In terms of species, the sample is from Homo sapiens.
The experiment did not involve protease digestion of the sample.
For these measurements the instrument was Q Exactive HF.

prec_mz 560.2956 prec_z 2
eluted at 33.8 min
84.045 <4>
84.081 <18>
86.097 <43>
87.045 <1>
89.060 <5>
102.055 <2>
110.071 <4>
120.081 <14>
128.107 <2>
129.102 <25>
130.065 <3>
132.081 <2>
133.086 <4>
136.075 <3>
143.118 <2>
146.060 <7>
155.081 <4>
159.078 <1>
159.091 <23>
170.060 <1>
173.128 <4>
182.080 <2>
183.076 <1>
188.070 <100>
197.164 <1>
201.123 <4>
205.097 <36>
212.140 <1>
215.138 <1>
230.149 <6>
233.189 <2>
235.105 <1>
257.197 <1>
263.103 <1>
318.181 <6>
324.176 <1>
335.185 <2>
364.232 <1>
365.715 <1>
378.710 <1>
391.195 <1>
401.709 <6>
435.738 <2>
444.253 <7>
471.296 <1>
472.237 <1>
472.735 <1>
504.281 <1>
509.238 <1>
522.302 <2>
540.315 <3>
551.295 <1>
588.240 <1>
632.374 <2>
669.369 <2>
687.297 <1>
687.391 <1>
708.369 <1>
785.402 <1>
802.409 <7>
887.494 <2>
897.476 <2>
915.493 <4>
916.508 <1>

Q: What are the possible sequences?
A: [-17.0265]-QATKKFDLW, probability 0.99

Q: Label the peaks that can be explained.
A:
* 84.045 = a1+
* 84.081 = imm(K-NH3)
* 86.097 = imm(L/I)
* 120.081 = imm(F)
* 155.081 = a2+
* 159.091 = imm(W)
* 183.076 = b2+
* 205.097 = y1+
* 212.140 = int TK-H2O
* 230.149 = int TK
* 235.105 = int FD-CO
* 257.197 = int KK
* 263.103 = int FD
* 318.181 = y2+
* 391.195 = int KFD
* 401.709 = b7++
* 504.281 = int KFDL
* 522.302 = b5-H2O+
* 540.315 = b5+
* 551.295 = parent-H2O++
* 669.369 = b6-H2O+
* 708.369 = y5+
* 802.409 = b7+
* 887.494 = a8+
* 897.476 = b8-H2O+
* 915.493 = b8+

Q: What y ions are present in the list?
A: y1, y2 and y5.

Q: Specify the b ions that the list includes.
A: b2, b5, b7 and b8.